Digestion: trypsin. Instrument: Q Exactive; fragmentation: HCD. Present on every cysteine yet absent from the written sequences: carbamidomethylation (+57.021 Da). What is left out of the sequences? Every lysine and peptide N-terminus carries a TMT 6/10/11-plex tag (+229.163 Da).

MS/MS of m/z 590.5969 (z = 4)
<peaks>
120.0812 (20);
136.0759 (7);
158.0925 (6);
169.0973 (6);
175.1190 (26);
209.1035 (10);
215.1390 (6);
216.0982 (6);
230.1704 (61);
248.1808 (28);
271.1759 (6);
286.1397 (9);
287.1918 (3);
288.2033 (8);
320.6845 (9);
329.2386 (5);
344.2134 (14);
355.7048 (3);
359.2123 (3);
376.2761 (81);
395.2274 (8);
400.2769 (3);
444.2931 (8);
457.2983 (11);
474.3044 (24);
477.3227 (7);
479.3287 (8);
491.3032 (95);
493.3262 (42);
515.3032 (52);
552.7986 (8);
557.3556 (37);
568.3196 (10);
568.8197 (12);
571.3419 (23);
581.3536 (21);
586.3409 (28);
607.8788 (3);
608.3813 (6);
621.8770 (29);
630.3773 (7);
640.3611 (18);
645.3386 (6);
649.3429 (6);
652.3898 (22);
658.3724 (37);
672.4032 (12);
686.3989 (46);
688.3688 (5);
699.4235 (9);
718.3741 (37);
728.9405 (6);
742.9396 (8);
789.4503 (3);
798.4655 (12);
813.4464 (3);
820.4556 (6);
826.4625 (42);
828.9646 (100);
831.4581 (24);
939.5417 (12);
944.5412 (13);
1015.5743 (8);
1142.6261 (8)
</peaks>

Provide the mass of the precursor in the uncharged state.
Take the m/z, subtract 1.00728, multiply what remains by 4, and you get 2358.358 Da.

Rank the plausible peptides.
GLDIKQEELGDLVDK (confident, 99%)

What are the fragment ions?
376.2761 y1; 491.3032 y2; 287.1918 b1; 400.2769 b2; 515.3032 b3; 493.3262 b5^2; 557.3556 b6^2; 621.8770 b7^2; 686.3989 b8^2; 742.9396 b9^2; 828.9646 b11^2; 820.4556 b11-NH3^2; 586.3409 p-NH3^4; 286.1397 internal LGD; 230.1704 whole tag
Likely also present: NLNSPALLEDSVIR, 3+, precursor 590.67. Ions: 175.1190 y1; 288.2033 y2; 457.2983 b2; 474.3044 y4; 571.3419 b3; 658.3724 b4; 718.3741 y6; 826.4625 b6; 831.4581 y7; 939.5417 b7; 944.5412 y8; 1015.5743 y9